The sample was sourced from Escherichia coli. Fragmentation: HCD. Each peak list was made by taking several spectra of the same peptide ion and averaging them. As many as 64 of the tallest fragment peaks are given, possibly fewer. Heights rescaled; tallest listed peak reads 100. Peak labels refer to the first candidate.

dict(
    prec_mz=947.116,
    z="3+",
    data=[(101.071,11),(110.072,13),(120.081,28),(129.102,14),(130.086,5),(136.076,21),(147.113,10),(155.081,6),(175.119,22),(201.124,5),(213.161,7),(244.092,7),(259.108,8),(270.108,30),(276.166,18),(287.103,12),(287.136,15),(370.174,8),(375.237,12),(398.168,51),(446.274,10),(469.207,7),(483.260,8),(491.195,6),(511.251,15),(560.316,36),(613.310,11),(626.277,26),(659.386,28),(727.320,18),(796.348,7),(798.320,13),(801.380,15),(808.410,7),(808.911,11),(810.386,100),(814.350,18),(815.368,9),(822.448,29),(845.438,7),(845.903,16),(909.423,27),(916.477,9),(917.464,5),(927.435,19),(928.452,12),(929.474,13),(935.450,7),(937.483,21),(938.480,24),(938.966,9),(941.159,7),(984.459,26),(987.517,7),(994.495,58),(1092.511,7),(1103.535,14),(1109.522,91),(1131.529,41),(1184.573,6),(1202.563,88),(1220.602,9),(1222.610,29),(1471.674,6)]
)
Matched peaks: 175.119: y1 +R, 276.166: y2 +T, 375.237: y3 +V, 446.274: y4 +A, 560.316: y5 +N, 659.386: y6 +V, 822.448: y7 +Y, 937.483: y8 +D, 994.495: y9 +G, 1109.522: y10 +D, 1222.610: y11 +L, 810.386: y15^2, 845.903: y16^2 +A, 1092.511: y10-NH3, 801.380: y15-H2O^2, 814.350: b7-H2O, 927.435: b8-H2O, 984.459: b9-H2O, 1131.529: b10-H2O, 1202.563: b11-H2O, 1471.674: b14-H2O, 155.081: int(PG), 201.124: int(VT), 244.092: int(DQ), 270.108: int(PGD), 398.168: int(PGDQ), 511.251: int(PGDQL), 626.277: int(PGDQLD), 101.071: imm(Q), 110.072: imm(H), 120.081: imm(F), 136.076: imm(Y), 928.452: b8-H2O iso1, 938.480: y8 iso1
Ranked matches:
1. FDGFVHS(ac)IGFAPGDQLDGDYVNAVTR | very high, 99%
Theoretical neutral mass: 2838.3249 Da | Intensity explained: 76% | Protein: Enoyl-[acyl-carrier-protein] reductase [NADH] FabI (fabI, P0AEK4) | Protein positions: 85-110 | Residues the ladder does not order: F1-F10, P12-Q15